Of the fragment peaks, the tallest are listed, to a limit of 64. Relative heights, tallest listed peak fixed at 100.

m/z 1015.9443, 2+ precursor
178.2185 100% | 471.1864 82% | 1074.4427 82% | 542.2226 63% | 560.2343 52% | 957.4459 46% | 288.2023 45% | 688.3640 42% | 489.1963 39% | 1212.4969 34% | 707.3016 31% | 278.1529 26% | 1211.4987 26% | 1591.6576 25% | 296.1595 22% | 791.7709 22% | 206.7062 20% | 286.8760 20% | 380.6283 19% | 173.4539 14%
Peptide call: (pyro)-EEFTAFLHPEEYDYMK
Probability correct: 0.40
Other possibilities: none
Neutral mass: 2029.874 Da
Fragment annotation: 278.1529 (y2), 471.1864 (b4-H2O), 489.1963 (b4), 542.2226 (b5-H2O), 560.2343 (b5), 707.3016 (b6), 957.4459 (b8), 1074.4427 (y8), 1211.4987 (y9), 1212.4969 (y9 iso1)

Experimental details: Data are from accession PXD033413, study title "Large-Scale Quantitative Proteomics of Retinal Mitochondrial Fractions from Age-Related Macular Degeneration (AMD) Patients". The sample was obtained from Homo sapiens. Recorded for this sample: material: retinal pigment epithelium, organelle-enriched fraction; clinical group: early AMD (Minnesota Grading System stage 2). The protein sample was treated with trypsin for digestion. Source instrument: Orbitrap Fusion Lumos.